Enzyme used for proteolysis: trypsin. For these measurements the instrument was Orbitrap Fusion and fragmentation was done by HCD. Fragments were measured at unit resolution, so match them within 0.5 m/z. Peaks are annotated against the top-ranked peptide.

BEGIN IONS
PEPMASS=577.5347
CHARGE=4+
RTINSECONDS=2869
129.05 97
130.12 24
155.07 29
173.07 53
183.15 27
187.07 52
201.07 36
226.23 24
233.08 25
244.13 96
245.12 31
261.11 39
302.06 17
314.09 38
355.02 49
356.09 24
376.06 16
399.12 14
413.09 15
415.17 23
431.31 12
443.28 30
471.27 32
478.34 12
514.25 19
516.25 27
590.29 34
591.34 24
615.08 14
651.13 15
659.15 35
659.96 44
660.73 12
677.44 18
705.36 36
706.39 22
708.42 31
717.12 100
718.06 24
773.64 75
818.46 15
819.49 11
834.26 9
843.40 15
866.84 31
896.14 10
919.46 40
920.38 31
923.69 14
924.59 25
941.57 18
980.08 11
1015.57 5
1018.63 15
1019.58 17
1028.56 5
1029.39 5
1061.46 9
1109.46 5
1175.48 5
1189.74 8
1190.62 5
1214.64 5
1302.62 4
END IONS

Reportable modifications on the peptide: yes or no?
Nope.

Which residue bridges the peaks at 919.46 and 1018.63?
Subtraction gives 99.17, which matches the residue mass of valine (V) (99.07).

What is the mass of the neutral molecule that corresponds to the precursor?
Taking the proton mass 1.00728 off the m/z and then multiplying by 4 gives 2306.110 Da.

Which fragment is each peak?
244.13 → y2+ +PK
443.28 → y4+ +AK
590.29 → y5+ +F
705.36 → y6+ +D
818.46 → y7+ +L
919.46 → y8+ +T
1018.63 → y9+ +V
659.15 → y12++ +GNK
717.12 → y13++ +D
478.34 → y13+++
773.64 → y14++ +I
516.25 → y14+++
866.84 → y16++ +GE
201.07 → b2+ +EA
129.05 → y1-H2O+
226.23 → y2-H2O+
183.15 → b2-H2O+
314.09 → b3-H2O+
1029.39 → b10-H2O+
173.07 → a2+

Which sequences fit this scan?
EAMEDGEIDGNKVTLDFAKPK
Confidence: almost certain, 99%